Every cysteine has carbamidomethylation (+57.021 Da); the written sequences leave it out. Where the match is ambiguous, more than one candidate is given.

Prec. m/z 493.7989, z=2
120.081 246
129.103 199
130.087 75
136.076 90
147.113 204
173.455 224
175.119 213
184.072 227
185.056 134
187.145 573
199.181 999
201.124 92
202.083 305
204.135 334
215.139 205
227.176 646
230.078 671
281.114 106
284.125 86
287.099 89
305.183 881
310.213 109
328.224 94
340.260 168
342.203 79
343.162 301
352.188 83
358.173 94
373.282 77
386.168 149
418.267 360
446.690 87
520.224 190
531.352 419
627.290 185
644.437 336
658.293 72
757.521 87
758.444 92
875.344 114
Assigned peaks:
- y1 +K, 147.113
- y2 +G, 204.135
- y3 +T, 305.183
- y4 +I, 418.267
- y5 +L, 531.352
- y6 +I, 644.437
- y7 +I, 757.521
- b2 +ND, 230.078
- b3 +I, 343.162
- y1-H2O, 129.103
- y1-NH3, 130.087
- y4-NH3^2+, 201.124
- a2, 202.083
- int(IT-CO), 187.145
- int(II-CO), 199.181
- int(IT), 215.139
- int(II), 227.176
- int(LIT-H2O), 310.213
- int(LIT), 328.224
- int(IIL), 340.260
- int(DII), 342.203
Candidate: NDIILITGK
ID confidence: high
Close rivals: none
Molecular formula: C44H79N11O14 | Calculated mass: 985.5808 Da | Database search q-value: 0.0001 | Protein: UDP-N-acetylmuramoyl-L-alanyl-D-glutamate--2,6-diaminopimelate ligase (murE, Q8R635) | Protein positions: 442-450 | Taxon: Fusobacterium nucleatum

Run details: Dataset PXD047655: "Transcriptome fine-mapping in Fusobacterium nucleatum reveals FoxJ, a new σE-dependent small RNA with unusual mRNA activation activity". The sample comes from Fusobacterium nucleatum subsp. nucleatum ATCC 23726. The sample: strain: ATCC 23726; material: cells; genome: NZ_CP028109.1. Proteolytic enzyme: trypsin. Instrument: Orbitrap Fusion, HCD.